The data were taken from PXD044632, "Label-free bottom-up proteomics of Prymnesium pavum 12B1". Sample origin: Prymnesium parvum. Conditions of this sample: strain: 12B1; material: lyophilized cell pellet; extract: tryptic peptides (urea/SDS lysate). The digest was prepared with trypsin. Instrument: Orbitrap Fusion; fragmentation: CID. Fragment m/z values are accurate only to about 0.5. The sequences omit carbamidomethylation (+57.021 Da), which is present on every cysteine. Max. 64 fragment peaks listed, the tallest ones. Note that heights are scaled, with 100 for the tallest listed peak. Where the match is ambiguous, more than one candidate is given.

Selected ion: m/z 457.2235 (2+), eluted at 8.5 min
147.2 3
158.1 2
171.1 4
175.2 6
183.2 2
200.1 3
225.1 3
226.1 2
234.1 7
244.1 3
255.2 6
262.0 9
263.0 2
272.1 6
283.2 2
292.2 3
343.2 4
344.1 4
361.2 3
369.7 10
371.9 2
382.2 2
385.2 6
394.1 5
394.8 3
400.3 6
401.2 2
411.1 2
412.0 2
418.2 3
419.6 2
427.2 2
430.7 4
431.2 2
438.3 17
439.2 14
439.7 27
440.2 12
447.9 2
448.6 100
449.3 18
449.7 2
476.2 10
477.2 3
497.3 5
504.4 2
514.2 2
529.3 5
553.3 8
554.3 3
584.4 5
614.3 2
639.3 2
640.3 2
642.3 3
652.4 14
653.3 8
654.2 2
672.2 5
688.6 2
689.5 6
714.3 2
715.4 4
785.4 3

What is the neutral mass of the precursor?
912.432 Da. Working: subtract the proton mass 1.00728 from the m/z, then multiply by 2.

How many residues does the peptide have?
The peptide has 7 residues.

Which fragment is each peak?
147.2 is y1 +K, 438.3 is y3 +YK, 553.3 is y4 +D, 652.4 is y5 +V, 262.0 is b2 +CT, 361.2 is b3 +V, 476.2 is b4 +D, 639.3 is b5 +Y, 244.1 is b2-H2O, 343.2 is b3-H2O, 234.1 is a2, 448.6 is precursor-H2O²⁺, 477.2 is b4 13C, 554.3 is y4 13C

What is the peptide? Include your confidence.
1) CTVDYKK [0.98]